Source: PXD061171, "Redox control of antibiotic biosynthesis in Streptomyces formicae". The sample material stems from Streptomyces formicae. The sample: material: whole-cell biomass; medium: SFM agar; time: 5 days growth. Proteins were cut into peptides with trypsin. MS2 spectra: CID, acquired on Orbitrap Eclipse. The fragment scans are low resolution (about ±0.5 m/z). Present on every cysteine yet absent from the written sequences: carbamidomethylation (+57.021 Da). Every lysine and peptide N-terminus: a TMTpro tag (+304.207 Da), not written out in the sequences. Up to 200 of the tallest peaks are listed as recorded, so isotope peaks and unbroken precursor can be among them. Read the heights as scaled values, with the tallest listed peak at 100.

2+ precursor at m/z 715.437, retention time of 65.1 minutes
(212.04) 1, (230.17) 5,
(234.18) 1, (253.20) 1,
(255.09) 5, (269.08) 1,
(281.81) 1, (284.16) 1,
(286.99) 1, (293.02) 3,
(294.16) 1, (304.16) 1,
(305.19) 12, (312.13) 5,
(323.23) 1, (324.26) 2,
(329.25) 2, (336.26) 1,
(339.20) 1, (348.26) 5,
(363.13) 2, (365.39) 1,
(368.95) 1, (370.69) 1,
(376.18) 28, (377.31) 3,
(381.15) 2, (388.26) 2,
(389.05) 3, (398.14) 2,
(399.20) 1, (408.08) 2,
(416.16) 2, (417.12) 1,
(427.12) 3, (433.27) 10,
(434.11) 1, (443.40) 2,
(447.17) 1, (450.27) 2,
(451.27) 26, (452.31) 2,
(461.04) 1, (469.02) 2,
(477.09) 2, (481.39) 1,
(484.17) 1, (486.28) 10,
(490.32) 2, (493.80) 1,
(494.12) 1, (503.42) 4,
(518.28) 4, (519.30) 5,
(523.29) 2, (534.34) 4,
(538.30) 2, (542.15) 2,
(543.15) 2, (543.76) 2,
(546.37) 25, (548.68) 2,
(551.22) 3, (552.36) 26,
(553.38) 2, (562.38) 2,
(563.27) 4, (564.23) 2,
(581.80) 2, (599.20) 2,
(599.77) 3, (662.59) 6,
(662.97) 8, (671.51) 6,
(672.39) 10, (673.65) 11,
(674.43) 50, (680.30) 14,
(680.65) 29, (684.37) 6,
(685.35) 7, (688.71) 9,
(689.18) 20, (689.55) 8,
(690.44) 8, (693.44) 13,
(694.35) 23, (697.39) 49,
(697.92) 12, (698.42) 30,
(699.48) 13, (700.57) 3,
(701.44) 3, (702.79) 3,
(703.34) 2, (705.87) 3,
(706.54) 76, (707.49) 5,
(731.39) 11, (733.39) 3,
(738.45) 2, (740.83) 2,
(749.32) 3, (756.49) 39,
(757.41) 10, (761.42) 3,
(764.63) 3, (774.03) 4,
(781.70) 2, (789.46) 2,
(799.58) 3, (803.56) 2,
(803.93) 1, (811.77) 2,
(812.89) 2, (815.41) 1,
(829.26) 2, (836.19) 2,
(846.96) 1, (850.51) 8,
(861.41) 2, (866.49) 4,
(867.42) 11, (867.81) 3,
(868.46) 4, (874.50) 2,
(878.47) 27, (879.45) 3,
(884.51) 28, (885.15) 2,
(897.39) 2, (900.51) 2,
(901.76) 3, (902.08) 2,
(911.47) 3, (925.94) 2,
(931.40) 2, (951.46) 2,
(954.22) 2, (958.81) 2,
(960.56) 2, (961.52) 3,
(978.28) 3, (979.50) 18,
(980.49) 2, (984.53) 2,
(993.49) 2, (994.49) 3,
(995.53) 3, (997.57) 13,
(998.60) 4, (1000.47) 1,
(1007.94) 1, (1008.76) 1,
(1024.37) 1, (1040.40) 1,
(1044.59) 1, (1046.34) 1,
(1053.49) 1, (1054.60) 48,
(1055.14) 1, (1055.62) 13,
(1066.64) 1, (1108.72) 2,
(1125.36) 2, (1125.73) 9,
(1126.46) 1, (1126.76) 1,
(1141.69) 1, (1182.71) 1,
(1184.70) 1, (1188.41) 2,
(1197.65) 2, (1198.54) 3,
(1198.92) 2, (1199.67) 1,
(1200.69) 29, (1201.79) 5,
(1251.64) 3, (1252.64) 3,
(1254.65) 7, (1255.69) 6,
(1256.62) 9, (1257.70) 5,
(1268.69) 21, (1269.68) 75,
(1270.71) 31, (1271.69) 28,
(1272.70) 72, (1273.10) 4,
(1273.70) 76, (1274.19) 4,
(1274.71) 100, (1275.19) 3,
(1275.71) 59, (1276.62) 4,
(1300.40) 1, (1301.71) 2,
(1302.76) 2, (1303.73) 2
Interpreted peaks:
y(1): 451.27
y(2): 552.36
y(4): 756.49
y(5): 884.51
y(6): 997.57
y(7): 1054.60
b(1): 376.18
b(2): 433.27
b(3): 546.37
b(4): 674.43
b(5): 731.39
b(6): 878.47
b(7): 979.50
y(2)-H2O: 534.34
y(4)-H2O: 738.45
y(5)-H2O: 866.49
y(5)-NH3: 867.42
b(7)-H2O: 961.52
a(1): 348.26
a(3): 518.28
a(6): 850.51
precursor-H2O++: 706.54
b(1) isotope: 377.31
b(2) isotope: 434.11
y(1) isotope: 452.31
y(2) isotope: 553.38
y(4) isotope: 757.41
b(6) isotope: 879.45
y(6) isotope: 998.60
Possible identities:
#1 AGLQGFTK [0.99]
Elemental formula: C53[13C]14H110N12[15N]4O17; Cleavages seen: 7 of 7; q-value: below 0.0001; Neutral mass: 1428.859 Da